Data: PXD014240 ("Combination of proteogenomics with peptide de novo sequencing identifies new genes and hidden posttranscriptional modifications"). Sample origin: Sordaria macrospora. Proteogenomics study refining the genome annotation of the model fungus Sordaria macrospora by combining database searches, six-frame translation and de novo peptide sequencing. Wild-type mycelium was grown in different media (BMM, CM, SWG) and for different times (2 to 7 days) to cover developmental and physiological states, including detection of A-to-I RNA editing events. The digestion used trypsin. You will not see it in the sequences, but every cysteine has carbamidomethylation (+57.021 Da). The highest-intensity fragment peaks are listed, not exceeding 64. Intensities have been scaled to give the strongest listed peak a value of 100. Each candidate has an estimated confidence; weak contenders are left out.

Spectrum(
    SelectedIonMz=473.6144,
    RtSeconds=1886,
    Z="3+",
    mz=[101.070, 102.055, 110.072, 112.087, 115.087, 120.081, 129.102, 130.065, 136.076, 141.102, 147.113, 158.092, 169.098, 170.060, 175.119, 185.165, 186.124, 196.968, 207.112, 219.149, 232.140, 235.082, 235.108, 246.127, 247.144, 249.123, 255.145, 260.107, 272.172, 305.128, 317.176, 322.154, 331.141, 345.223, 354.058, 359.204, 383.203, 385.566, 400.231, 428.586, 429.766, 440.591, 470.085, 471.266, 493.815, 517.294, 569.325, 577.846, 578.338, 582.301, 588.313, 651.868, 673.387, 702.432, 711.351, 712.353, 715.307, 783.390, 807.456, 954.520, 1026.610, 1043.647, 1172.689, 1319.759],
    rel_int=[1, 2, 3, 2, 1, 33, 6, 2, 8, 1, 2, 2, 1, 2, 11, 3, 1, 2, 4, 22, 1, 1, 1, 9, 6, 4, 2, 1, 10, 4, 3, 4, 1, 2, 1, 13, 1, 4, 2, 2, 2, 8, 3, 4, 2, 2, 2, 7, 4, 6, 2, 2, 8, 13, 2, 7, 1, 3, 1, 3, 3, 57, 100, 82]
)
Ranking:
1. VFEGKRPFIIGR 0.99
Chemical formula: C67H107N19O15
Matched intensity: 75%
Backbone bonds with an ion: 9 of 11
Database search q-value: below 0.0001
From protein: alpha-glucosidase (SMACR_05780, A0A8S8ZEP9)
Stretches of unproven order: P7-I9
Fragment assignments: y1 (175.119), y2 (232.140), y3 (345.223), y6 (702.432), y7^2 (429.766), y8^2 (493.815), y9 (1043.647), y10 (1172.689), y11 (1319.759), y11^3 (440.591), b2 (247.144), b6^2 (359.204), y1-17 (158.092), y9-17 (1026.610), y10-18^2 (577.846), y10-17^2 (578.338), y11-17^2 (651.868), a2 (219.149), internal GK (186.124), internal EGKR (471.266), immonium E (102.055), immonium R-17 (112.087), immonium F (120.081)